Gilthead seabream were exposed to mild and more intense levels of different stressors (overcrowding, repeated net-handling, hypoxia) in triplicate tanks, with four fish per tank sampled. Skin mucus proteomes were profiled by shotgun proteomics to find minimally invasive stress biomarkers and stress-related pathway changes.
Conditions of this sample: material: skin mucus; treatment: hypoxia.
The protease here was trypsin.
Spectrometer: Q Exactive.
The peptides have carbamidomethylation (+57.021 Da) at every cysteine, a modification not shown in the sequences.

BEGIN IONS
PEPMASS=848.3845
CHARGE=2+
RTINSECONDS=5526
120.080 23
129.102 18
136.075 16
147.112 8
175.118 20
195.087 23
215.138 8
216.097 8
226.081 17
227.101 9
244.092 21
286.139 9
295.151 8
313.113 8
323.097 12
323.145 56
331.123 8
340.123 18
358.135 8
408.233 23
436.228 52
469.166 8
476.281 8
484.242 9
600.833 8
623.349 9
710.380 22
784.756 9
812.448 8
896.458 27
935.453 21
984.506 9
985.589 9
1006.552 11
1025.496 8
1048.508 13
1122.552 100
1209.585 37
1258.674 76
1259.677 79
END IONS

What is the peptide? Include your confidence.
ENNESPEWSFTTVR 99%

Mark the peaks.
175.12 is y1, 476.28 is y4, 623.35 is y5, 710.38 is y6, 896.46 is y7, 1025.50 is y8, 1122.55 is y9, 1209.59 is y10, 244.09 is b2, 358.14 is b3, 226.08 is b2-H2O, 340.12 is b3-H2O, 469.17 is b4-H2O, 216.10 is a2, 313.11 is int(NES-H2O), 331.12 is int(NES), 120.08 is F immonium